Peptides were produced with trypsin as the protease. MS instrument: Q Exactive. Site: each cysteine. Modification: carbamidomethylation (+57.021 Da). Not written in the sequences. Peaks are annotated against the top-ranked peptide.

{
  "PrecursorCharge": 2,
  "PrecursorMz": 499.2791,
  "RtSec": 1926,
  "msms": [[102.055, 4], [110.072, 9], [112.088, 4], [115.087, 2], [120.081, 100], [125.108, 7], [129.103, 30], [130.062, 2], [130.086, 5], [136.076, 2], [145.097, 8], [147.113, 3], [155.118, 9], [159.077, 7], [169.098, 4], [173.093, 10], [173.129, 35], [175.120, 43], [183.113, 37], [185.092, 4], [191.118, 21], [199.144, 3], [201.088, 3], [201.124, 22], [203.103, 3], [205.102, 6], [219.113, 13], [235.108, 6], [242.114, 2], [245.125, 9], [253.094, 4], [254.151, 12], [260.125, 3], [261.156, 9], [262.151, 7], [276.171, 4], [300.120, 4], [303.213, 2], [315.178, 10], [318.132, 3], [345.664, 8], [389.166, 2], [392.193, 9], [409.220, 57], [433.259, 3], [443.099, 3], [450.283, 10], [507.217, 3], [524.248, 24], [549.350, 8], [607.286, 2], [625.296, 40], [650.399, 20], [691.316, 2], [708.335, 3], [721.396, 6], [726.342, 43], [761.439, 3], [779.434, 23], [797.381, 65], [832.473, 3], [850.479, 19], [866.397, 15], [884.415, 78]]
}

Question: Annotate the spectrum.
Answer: y1+ (175.120), y2+ (303.213), y3+ (450.283), y4+ (549.350), y5+ (650.399), y6+ (779.434), y7+ (850.479), b2+ (219.113), y3-NH3+ (433.259), y6-H2O+ (761.439), y7-H2O+ (832.473), a2+ (191.118), immonium E (102.055), immonium R-NH3 (112.088), immonium F (120.081)

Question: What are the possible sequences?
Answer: {"FAETVFKR": 0.99}
Probably mixed in: LSATTDFSR, charge 2, m/z 499.25; its peaks: b2+ (201.124), y2+ (262.151), y3+ (409.220), y4+ (524.248), y5+ (625.296), y6+ (726.342), y7+ (797.381), y8+ (884.415)